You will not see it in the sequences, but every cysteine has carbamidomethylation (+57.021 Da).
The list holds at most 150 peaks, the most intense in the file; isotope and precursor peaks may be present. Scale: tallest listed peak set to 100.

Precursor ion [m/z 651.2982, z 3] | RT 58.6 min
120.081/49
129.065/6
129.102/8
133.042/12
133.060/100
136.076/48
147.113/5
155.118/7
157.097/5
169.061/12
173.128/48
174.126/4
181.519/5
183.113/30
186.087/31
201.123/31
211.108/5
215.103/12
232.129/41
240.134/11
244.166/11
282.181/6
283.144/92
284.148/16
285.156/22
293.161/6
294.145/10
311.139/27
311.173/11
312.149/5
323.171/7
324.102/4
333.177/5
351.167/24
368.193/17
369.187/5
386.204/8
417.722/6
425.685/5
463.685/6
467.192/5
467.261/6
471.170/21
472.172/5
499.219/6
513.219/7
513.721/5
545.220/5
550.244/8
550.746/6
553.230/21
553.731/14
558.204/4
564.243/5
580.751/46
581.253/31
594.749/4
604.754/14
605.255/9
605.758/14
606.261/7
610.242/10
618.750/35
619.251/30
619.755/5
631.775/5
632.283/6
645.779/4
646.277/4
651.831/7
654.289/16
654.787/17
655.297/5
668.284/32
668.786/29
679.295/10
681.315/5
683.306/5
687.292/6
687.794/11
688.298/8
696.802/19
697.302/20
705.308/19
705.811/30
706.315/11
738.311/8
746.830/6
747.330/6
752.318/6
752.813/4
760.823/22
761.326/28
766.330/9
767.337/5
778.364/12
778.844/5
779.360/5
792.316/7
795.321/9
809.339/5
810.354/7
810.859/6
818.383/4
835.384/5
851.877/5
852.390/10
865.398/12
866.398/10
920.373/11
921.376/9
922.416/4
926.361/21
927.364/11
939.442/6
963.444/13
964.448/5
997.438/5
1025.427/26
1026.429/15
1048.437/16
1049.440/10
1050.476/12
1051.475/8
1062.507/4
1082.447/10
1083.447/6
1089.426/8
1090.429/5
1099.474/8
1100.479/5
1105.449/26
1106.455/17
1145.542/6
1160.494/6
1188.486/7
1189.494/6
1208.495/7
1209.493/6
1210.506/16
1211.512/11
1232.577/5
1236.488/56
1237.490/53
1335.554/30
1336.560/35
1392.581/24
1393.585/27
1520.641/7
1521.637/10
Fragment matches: y1 133.060, y2 232.129, y3 333.177, b2 311.139, b3 471.170, b4 558.204, b6 792.316, b7 920.373, b9 1048.437, b10 1105.449, b10²⁺ 553.230, b11 1236.488, b11²⁺ 618.750, b12 1335.554, b12²⁺ 668.284, b13 1392.581, b13²⁺ 696.802, b14 1520.641, b14²⁺ 760.823, b15²⁺ 810.354, y2-NH3 215.103, b11-NH3²⁺ 610.242, b13-H2O²⁺ 687.794, b14-NH3²⁺ 752.318, b16-H2O²⁺ 851.877, a2 283.144, a11 1208.495, int(GA) 129.065, int(VG-CO) 129.102, int(VG) 157.097, int(VT-CO) 173.128, int(VT-H2O) 183.113, int(QG) 186.087, int(VT) 201.123, int(VGQ) 285.156, int(YC) 324.102, int(GQVT) 386.204, immonium F 120.081, immonium C(cam) 133.042, immonium Y 136.076, a2 M+1 284.148, b3 M+1 472.172, b10²⁺ M+1 553.731, b11²⁺ M+1 619.251, b11²⁺ M+2 619.755, b12²⁺ M+1 668.786, b13-H2O²⁺ M+1 688.298, b13²⁺ M+1 697.302, b14-NH3²⁺ M+1 752.813, b14²⁺ M+1 761.326, b15²⁺ M+1 810.859, b7 M+1 921.376, b9 M+1 1049.440, b10 M+1 1106.455, a11 M+1 1209.493, b11 M+1 1237.490, b12 M+1 1336.560, b13 M+1 1393.585, b14 M+1 1521.637
Hits:
1) FYCSPHQGAGMVGQVTVN: 0.99
PTMs: only the fixed ones; Chemical formula: C84H126N24O26S2; Cleavages seen: 14 of 17; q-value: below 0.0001

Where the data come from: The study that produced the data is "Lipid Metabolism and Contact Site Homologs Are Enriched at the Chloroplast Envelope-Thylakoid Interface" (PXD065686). Sample source (organism): Lathyrus oleraceus. The sample: material: chloroplast membrane fraction; extract: sucrose gradient membrane fraction, in-gel tryptic digest. Digest: trypsin. The measurements were made on Orbitrap Eclipse.